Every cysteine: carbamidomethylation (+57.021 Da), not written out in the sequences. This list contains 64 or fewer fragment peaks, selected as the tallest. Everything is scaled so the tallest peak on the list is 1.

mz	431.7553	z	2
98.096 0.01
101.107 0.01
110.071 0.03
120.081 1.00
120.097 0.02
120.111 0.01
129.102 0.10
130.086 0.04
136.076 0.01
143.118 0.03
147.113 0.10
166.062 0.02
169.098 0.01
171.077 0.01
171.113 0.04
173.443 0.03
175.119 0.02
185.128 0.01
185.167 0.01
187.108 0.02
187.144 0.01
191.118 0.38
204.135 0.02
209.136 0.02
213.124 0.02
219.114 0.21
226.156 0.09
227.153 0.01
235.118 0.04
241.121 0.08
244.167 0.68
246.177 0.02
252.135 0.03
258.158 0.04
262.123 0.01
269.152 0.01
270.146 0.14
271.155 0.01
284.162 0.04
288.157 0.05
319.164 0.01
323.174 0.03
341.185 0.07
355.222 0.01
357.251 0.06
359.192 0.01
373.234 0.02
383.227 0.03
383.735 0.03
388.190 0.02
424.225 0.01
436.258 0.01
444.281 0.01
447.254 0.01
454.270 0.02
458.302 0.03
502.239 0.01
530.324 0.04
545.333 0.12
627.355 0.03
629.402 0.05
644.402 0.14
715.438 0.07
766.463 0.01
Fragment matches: y1 +K at 147.11 | y2 +P at 244.17 | y3 +L at 357.25 | y4 +T at 458.30 | y5 +S at 545.33 | y6 +V at 644.40 | y7 +A at 715.44 | b2 +FA at 219.11 | y1-H2O at 129.10 | y1-NH3 at 130.09 | y2-H2O at 226.16 | a2 at 191.12 | internal-AV-CO at 143.12 | internal-VS-H2O at 169.10 | internal-AV at 171.11 | internal-VS at 187.11 | internal-VST-H2O at 270.15 | internal-VST at 288.16 | internal-AVST at 359.19 | K immonium at 101.11 | F immonium at 120.08
First choice: FAVSTLPK 0.99
Modifications: none | Calculated mass: 861.4960 Da | Precursor error: +0.0 ppm | Explained intensity: 78% | Taxon: Fusobacterium nucleatum | Neutral mass: 861.496 Da | Order not shown by the fragments: none

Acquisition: The origin of the sample is Fusobacterium nucleatum subsp. nucleatum ATCC 23726. Sample conditions: strain: ATCC 23726. The sample was digested using trypsin. Measured on Orbitrap Fusion (HCD).